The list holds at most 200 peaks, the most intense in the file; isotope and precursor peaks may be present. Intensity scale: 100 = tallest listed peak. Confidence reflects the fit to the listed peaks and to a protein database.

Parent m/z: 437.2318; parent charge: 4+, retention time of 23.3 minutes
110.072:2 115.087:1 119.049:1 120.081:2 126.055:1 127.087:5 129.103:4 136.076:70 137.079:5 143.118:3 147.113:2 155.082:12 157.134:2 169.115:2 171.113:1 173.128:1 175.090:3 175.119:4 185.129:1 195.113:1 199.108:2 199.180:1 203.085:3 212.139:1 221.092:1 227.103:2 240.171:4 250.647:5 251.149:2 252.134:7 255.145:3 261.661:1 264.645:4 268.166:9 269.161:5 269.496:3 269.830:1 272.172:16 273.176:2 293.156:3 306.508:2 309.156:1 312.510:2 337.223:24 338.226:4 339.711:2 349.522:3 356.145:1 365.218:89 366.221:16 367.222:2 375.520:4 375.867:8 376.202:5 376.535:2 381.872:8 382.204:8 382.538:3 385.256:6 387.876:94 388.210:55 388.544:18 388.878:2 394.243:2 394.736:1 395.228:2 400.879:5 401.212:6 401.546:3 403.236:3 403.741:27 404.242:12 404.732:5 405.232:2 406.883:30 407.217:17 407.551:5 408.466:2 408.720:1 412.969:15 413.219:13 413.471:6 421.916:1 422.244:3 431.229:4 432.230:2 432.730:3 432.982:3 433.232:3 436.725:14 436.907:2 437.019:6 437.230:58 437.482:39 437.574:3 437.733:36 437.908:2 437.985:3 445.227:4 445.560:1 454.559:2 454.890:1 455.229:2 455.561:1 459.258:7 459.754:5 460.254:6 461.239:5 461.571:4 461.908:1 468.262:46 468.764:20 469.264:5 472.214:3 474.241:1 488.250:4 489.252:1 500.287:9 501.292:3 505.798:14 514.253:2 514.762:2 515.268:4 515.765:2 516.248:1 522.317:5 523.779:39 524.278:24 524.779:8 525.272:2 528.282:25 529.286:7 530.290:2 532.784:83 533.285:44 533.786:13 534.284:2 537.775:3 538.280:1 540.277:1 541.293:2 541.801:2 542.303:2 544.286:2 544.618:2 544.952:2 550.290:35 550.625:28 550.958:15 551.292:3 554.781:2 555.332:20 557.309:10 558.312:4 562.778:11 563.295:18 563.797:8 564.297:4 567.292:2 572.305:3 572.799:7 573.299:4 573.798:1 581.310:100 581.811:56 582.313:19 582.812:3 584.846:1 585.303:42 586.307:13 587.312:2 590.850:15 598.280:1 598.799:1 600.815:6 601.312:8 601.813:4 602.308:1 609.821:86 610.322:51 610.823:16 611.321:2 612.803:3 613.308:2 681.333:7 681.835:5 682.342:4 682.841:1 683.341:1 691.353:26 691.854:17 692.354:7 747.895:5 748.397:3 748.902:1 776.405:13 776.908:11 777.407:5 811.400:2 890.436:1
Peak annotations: 581.310 is y(9)²⁺; 387.876 is y(9)³⁺; 365.218 is b(4); 609.821 is y(10)²⁺; 532.784 is y(8)²⁺; 136.076 is Y immonium; 437.230 is precursor⁴⁺; 581.811 is y(9)²⁺ M+1; 388.210 is y(9)³⁺ M+1; 610.322 is y(10)²⁺ M+1; 468.262 is y(7)²⁺; 533.285 is y(8)²⁺ M+1; 585.303 is b(6); 437.482 is precursor⁴⁺ M+1; 523.779 is y(8)-H2O²⁺; 437.733 is precursor⁴⁺ M+2; 550.290 is y(14)³⁺; 406.883 is y(10)³⁺; 550.625 is y(14)³⁺ M+1; 403.741 is y(6)²⁺; 691.353 is y(11)²⁺; 528.282 is b(5); 337.223 is a(4); 524.278 is y(8)-H2O²⁺ M+1; 468.764 is y(7)²⁺ M+1; 582.313 is y(9)²⁺ M+2; 388.544 is y(9)³⁺ M+2; 691.854 is y(11)²⁺ M+1; 407.217 is y(10)³⁺ M+1; 610.823 is y(10)²⁺ M+2; 366.221 is b(4) M+1; 272.172 is y(2); 550.958 is y(14)³⁺ M+2; 412.969 is y(14)⁴⁺; 776.405 is y(13)²⁺; 413.219 is y(14)⁴⁺ M+1; 586.307 is b(6) M+1; 533.786 is y(8)²⁺ M+2; 155.082 is int PG; 404.242 is y(6)²⁺ M+1; 776.908 is y(13)²⁺ M+1; 557.309 is a(6); 268.166 is int PGI; 500.287 is a(5); 524.779 is y(8)-H2O²⁺ M+2; 601.312 is y(10)-NH3²⁺; 692.354 is y(11)²⁺ M+2; 529.286 is b(5) M+1; 252.134 is b(3); 459.258 is y(7)-H2O²⁺; 681.333 is b(12)²⁺; 572.799 is y(9)-NH3²⁺; 413.471 is y(14)⁴⁺ M+2; 600.815 is y(10)-H2O²⁺; 385.256 is y(3); 407.551 is y(10)³⁺ M+2; 461.239 is y(11)³⁺; 469.264 is y(7)²⁺ M+2; 747.895 is y(12)²⁺; 137.079 is Y immonium M+1; 522.317 is y(4); 127.087 is int PG-CO; 681.835 is b(12)²⁺ M+1; 777.407 is y(13)²⁺ M+2; 338.226 is a(4) M+1; 431.229 is int PGIY; 175.119 is y(1); 573.299 is y(9)-NH3²⁺ M+1; 488.250 is int PGIYG; 461.571 is y(11)³⁺ M+1; 682.342 is b(12)²⁺ M+2; 601.813 is y(10)-NH3²⁺ M+1; 558.312 is a(6) M+1; 143.118 is int GI-CO; 432.730 is precursor-H2O⁴⁺; 748.397 is y(12)²⁺ M+1; 572.305 is y(9)-H2O²⁺; 437.985 is precursor⁴⁺ M+3; 612.803 is b(11)²⁺; 432.982 is precursor-H2O⁴⁺ M+1; 255.145 is y(2)-NH3; 433.232 is precursor-H2O⁴⁺ M+2; 582.812 is y(9)²⁺ M+3; 551.292 is y(14)³⁺ M+3; 501.292 is a(5) M+1; 227.103 is int PE; 339.711 is y(5)²⁺; 251.149 is int HL; 587.312 is b(6) M+2; 199.108 is int PE-CO; 367.222 is b(4) M+2; 454.559 is b(12)³⁺; 110.072 is H immonium; 395.228 is y(6)-NH3²⁺; 613.308 is b(11)²⁺ M+1; 273.176 is y(2) M+1; 312.510 is y(7)³⁺; 811.400 is b(8); 611.321 is y(10)²⁺ M+3; 530.290 is b(5) M+2; 432.230 is int PGIY M+1; 534.284 is y(8)²⁺ M+3; 567.292 is b(6)-H2O; 455.229 is b(12)³⁺ M+2; 388.878 is y(9)³⁺ M+3; 748.902 is y(12)²⁺ M+2; 195.113 is b(2); 461.908 is y(11)³⁺ M+2; 682.841 is b(12)²⁺ M+3; 261.661 is y(4)²⁺; 171.113 is int GI; 489.252 is int PGIYG M+1; 455.561 is b(12)³⁺ M+3; 221.092 is int YG; 356.145 is int PEE; 454.890 is b(12)³⁺ M+1; 573.798 is y(9)-NH3²⁺ M+2
Hits:
1. PPGIYGPEEQRHLPR, near certain, 99%
PTMs: none
Precursor error: -1.6 ppm
Matched intensity: 85%
Bond coverage: 14 of 14
Order taken from the database: none

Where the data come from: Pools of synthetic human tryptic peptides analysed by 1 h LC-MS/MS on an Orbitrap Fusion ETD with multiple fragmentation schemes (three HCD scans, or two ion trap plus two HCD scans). Recorded for this sample: run type: standard. Frag. method: HCD. Sample: chemically synthesised peptides.